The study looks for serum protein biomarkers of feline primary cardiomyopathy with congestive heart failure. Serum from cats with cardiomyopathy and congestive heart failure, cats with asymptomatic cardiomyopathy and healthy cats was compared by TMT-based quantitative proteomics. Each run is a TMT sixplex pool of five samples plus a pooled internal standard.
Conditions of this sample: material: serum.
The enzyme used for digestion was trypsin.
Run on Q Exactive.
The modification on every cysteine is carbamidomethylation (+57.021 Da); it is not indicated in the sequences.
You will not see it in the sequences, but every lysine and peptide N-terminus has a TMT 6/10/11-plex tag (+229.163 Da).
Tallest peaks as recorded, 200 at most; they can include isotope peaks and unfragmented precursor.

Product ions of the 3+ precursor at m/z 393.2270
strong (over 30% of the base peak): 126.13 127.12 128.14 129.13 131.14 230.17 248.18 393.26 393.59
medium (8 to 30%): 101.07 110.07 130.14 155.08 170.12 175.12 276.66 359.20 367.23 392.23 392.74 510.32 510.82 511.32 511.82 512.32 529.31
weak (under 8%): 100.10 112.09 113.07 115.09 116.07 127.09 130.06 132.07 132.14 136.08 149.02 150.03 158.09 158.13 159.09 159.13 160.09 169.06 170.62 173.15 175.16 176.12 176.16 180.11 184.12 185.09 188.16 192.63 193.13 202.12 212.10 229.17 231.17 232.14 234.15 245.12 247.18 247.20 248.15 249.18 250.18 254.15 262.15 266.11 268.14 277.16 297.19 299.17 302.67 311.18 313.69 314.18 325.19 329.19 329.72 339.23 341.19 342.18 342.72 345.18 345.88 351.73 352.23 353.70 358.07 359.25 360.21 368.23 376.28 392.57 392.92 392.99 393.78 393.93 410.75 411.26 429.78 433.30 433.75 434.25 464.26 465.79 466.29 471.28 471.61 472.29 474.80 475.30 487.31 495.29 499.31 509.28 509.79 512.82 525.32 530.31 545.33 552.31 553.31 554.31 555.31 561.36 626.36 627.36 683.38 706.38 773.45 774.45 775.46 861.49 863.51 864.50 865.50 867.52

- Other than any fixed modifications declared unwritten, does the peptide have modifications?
  No, nothing to report.

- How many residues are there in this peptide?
  Residues: 9.

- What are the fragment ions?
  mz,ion
101.07,immonium Q
110.07,immonium H
112.09,immonium R-NH3
126.13,tag reporter
127.12,tag reporter
128.14,tag reporter
129.13,tag reporter
130.14,tag reporter
131.14,tag reporter
132.14,tag reporter 13C
158.09,y1-NH3
175.12,y1
176.12,y1 13C
180.11,y3++
184.12,b1++
212.10,GPG internal
230.17,tag ion
231.17,tag ion 13C
245.12,y2-NH3
248.15,b2++
262.15,y2
268.14,b3-NH3++
276.66,b3++
277.16,b3++ 13C
313.69,y6++
325.19,b4++
339.23,a1
341.19,y3-H2O
342.18,y3-NH3
345.18,b5-NH3++
353.70,b5++
359.20,y3
360.21,y3 13C
367.23,b1
368.23,b1 13C
472.29,y4
495.29,b2
529.31,y5
530.31,y5 13C
552.31,b3
553.31,b3 13C
626.36,y6
683.38,y7
706.38,b5

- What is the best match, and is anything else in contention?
  HQGPGIPSR (0.99)

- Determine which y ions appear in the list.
  y1, y2, y3, y4, y5, y6 and y7.

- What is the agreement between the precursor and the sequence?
  We calculate m/z 393.2262, so the error is +2.1 ppm.

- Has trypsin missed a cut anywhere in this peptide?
  None present.